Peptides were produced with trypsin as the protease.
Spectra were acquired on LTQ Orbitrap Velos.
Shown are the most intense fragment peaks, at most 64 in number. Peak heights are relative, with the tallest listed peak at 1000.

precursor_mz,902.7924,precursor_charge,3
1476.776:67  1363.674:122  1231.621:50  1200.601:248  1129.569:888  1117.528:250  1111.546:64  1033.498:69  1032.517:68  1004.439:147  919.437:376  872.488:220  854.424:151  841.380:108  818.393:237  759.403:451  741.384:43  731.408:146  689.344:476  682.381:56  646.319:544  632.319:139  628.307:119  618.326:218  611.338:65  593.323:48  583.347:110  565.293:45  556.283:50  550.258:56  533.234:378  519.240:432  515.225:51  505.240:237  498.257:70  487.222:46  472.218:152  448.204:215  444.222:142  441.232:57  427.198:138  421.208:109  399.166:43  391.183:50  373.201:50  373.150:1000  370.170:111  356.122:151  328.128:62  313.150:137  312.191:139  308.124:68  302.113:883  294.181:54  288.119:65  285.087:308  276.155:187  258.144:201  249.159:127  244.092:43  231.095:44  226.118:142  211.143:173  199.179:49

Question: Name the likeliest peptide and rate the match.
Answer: WDAVPGASGYLILYAPLTEGLAGDEK, 0.99

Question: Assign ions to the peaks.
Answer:
int. PL	211.14
int. PGA	226.12
int. TE	231.10
int. AGD	244.09
y2-H2O	258.14
y2	276.16
int. TEG	288.12
int. PLT-H2O	294.18
b2	302.11
int. SGY	308.12
int. PLT	312.19
int. PGAS	313.15
int. PGASG	370.17
b3	373.15
y3	391.18
int. SGYL	421.21
int. PLTE	441.23
a4	444.22
y4	448.20
b4	472.22
int. PLTEG	498.26
y5	519.24
int. PGASGY	533.23
y11-H2O++	556.28
y11++	565.29
int. PLTEGL	611.34
y6	632.32
y7	689.34
y8	818.39
b9	841.38
y9	919.44
b10	1004.44
y10	1032.52
y11-H2O	1111.55
b11	1117.53
y11	1129.57
y12	1200.60
y13	1363.67

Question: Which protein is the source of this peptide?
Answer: Collagen alpha-1(XIV) chain (COL14A1, Q05707), residues 463 to 488.